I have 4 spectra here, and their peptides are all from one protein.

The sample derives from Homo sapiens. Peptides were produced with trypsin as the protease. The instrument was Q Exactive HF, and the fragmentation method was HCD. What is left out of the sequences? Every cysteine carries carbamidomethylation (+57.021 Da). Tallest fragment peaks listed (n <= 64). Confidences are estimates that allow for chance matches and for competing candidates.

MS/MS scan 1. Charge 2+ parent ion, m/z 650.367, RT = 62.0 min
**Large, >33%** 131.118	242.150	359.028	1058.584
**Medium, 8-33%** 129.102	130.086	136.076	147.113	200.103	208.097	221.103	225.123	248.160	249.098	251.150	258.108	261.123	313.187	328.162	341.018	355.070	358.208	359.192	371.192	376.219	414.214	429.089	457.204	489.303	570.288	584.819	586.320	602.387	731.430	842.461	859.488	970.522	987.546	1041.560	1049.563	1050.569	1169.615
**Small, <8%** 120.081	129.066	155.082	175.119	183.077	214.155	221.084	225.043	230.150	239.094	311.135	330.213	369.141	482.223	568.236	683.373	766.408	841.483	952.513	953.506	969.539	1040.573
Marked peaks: y1+ at 147.113, y2+ at 248.160, y3+ at 376.219, y4+ at 489.303, y5+ at 602.387, y6+ at 731.430, y7+ at 859.488, y8+ at 987.546, y9+ at 1058.584, b2+ at 242.150, b3+ at 313.187, y1-H2O+ at 129.102, y1-NH3+ at 130.086, y2-H2O+ at 230.150, y3-H2O+ at 358.208, y3-NH3+ at 359.192, y7-H2O+ at 841.483, y7-NH3+ at 842.461, y8-H2O+ at 969.539, y8-NH3+ at 970.522, y9-H2O+ at 1040.573, y9-NH3+ at 1041.560, y10-NH3+ at 1169.615, y10-H2O++ at 584.819, b2-NH3+ at 225.123, a2+ at 214.155, int. QA at 200.103, int. QE at 258.108, int. QAQ at 328.162, int. QEL at 371.192, int. AQQE at 457.204
Best candidate: LQAQQELLQTK
Posterior probability: 0.99

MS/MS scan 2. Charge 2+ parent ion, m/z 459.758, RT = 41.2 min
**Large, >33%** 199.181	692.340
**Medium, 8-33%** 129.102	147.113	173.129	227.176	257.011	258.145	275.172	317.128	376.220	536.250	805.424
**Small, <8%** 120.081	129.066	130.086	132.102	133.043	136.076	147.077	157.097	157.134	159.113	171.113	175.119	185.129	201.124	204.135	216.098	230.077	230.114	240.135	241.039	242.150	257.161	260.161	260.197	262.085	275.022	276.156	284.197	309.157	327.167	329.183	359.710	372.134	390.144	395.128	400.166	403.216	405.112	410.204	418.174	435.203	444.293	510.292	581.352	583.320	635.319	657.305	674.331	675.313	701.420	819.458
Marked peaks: y1+ at 147.113, y2+ at 275.172, y3+ at 376.220, y4+ at 536.250, y5+ at 635.319, y6+ at 692.340, y7+ at 805.424, y7++ at 403.216, b2+ at 227.176, b3+ at 284.197, y1-H2O+ at 129.102, y1-NH3+ at 130.086, y2-H2O+ at 257.161, y2-NH3+ at 258.145, y5-H2O++ at 309.157, y6-H2O+ at 674.331, y6-NH3+ at 675.313, a2+ at 199.181, int. GV at 157.097, int. IG at 171.113, int. TQ at 230.114, int. CT at 262.085, int. GVC at 317.128, int. CTQ-H2O at 372.134, int. CTQ at 390.144, int. GVCT at 418.174, imm C(cam) at 133.043
Best candidate: LIGVCTQK
Posterior probability: 0.99

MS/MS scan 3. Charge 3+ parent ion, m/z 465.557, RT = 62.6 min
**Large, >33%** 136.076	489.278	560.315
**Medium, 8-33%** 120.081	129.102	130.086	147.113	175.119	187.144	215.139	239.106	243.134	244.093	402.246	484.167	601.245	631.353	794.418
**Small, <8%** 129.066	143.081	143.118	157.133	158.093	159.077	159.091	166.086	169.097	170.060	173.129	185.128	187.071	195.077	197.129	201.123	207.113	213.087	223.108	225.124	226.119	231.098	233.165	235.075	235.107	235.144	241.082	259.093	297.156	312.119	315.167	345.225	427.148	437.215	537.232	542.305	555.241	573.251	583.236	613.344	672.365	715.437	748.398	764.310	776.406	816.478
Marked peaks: y1+ at 175.119, y3+ at 345.225, y4+ at 402.246, y5+ at 489.278, y6+ at 560.315, y7+ at 631.353, y8+ at 794.418, b2+ at 259.093, b6+ at 601.245, b7+ at 764.310, y1-NH3+ at 158.093, y6-H2O+ at 542.305, y7-H2O+ at 613.344, y8-H2O+ at 776.406, b2-H2O+ at 241.082, b3-H2O+ at 312.119, b4-H2O+ at 427.148, b5-H2O+ at 484.167, b6-H2O+ at 583.236, a2+ at 231.098, a6+ at 573.251, int. AA at 143.081, int. AS at 159.077, int. AD at 187.071, int. YA-CO at 207.113, int. YA at 235.107, int. ADG at 244.093, int. SGGL at 315.167, imm Y at 136.076
Best candidate: EEADGVYAASGGLR
Posterior probability: 0.99

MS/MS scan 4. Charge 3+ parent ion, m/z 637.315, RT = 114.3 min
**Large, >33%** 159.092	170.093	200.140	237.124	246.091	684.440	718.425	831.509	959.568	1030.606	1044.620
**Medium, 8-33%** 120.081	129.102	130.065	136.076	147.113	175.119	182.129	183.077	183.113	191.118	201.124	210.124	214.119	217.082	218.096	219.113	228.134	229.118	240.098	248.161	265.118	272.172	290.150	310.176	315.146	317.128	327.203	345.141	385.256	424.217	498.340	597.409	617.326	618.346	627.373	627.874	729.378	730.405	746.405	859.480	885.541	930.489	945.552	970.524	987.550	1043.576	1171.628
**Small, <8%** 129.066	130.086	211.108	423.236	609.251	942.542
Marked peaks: y1+ at 147.113, y2+ at 248.161, y5+ at 618.346, y6+ at 746.405, y8+ at 987.550, b2+ at 265.118, b5+ at 609.251, y1-H2O+ at 129.102, y1-NH3+ at 130.086, y6-NH3+ at 729.378, y8-NH3+ at 970.524, a2+ at 237.124, imm Y at 136.076, imm W at 159.092
Best candidate: TYSEQWQQLQQELTK
Posterior probability: 0.99
Another precursor seems to contribute: EVLAELEALER [z=2] - y1+ at 175.119, b2+ at 229.118, y5+ at 617.326, y6+ at 730.405, y8+ at 930.489, y9+ at 1043.576

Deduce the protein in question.
Tyrosine-protein kinase Fes/Fps (FES, P07332).

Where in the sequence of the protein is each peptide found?
TYSEQWQQLQQELTK (115-129), LQAQQELLQTK (377-387), LIGVCTQK (622-629), EEADGVYAASGGLR (707-720).

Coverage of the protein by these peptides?
6%, that is 48 of 822 residues.